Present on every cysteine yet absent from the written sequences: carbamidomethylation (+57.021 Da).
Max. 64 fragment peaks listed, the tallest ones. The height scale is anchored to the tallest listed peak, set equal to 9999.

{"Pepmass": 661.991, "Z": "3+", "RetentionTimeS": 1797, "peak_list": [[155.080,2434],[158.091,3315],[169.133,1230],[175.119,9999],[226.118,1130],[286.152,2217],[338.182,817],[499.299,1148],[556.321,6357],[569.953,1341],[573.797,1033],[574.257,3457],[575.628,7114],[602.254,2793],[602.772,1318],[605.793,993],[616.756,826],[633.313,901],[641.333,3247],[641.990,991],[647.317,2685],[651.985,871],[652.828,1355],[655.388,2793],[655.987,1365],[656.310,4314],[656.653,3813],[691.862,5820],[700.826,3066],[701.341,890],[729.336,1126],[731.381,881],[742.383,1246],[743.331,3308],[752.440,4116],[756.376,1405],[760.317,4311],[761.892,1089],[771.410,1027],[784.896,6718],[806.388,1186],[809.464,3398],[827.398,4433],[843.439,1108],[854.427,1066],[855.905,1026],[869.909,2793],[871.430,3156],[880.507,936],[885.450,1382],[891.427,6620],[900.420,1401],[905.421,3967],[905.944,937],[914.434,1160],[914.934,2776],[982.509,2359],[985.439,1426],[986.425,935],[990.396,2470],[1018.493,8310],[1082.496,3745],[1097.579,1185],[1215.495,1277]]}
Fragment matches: none made
Peptide call: not identified

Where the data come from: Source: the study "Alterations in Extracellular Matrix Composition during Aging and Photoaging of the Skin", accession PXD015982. The biological material was derived from Homo sapiens. Conditions of this sample: material: skin, hip. The peptides come from proteins digested with trypsin. Instrument of acquisition: LTQ Orbitrap Velos.